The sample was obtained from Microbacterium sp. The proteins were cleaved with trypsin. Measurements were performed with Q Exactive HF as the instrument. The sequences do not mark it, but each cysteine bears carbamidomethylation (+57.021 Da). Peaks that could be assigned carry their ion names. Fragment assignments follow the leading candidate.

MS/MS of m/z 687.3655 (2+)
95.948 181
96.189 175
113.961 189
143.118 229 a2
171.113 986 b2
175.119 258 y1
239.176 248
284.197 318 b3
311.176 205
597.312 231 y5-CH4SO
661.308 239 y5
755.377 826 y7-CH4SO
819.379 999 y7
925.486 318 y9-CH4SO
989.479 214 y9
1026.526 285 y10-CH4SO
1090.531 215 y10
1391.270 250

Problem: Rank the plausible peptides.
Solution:
1) VALTGLGTPNQM[Oxidation]R (0.99)

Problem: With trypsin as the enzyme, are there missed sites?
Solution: None.

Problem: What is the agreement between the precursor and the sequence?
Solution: Expected m/z 687.3639; deviation +2.3 ppm.

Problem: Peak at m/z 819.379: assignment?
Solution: m/z 819.379 is identified as y7, representing the last 7 residues (GTPNQMR), charge 1+.

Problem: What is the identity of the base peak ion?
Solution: m/z 819.379 represents y7, namely the last 7 residues (GTPNQMR), charge 1+.